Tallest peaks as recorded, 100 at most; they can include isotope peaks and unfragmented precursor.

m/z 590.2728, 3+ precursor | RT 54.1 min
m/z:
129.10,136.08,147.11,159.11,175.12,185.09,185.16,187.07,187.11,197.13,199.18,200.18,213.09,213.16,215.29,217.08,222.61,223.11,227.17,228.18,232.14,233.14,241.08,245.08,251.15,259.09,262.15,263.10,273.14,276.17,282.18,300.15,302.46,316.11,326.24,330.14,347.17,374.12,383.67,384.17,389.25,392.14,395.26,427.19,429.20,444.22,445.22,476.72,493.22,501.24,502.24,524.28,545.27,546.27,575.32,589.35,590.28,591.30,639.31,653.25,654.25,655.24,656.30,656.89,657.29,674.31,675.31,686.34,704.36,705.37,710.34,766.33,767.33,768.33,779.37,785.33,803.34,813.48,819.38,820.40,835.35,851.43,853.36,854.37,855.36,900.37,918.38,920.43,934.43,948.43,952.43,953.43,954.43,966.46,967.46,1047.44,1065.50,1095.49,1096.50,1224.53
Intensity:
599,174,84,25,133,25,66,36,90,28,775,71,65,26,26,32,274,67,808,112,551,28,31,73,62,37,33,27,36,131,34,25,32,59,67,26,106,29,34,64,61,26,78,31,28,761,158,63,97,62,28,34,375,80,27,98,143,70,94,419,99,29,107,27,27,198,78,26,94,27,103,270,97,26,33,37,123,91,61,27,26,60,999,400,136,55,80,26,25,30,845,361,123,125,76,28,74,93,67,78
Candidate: FKLGEEFDEETPDGR, high
Monoisotopic mass: 1767.7952 Da | Explained intensity: 34% | Order taken from the database: F1-K2, G4-E5
Peaks accounted for:
175.12	y1
222.61	y4(2+)
223.11	y4(2+) M+1
232.14	y2
233.14	y2 M+1
273.14	y5(2+)
276.17	b2
300.15	int. LGE
316.11	int. GEE
330.14	y3-NH3
347.17	y3
389.25	b3
392.14	int. EFD
427.19	y4-NH3
429.20	int. LGEE
444.22	y4
445.22	y4 M+1
545.27	y5
546.27	y5 M+1
575.32	b5
656.30	y6-H2O
674.31	y6
675.31	y6 M+1
686.34	b6-H2O
704.36	b6
705.37	b6 M+1
785.33	y7-H2O
803.34	y7
851.43	b7
900.37	y8-H2O
918.38	y8
948.43	b8-H2O
966.46	b8
967.46	b8 M+1
1047.44	y9-H2O
1095.49	b9
1096.50	b9 M+1
1224.53	b10
Likely also present: LLVSLC[+57.0215]C[+57.0215]ASR (2+), giving b2 227.17, y2 262.15, b3 326.24, y4 493.22, y5 653.25, y6 766.33, y7 853.36, y8 952.43

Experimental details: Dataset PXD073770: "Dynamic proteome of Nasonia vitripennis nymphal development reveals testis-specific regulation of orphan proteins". Sample species: Nasonia vitripennis. Proteolytic enzyme: trypsin. Measurements were performed with Q Exactive HF as the instrument.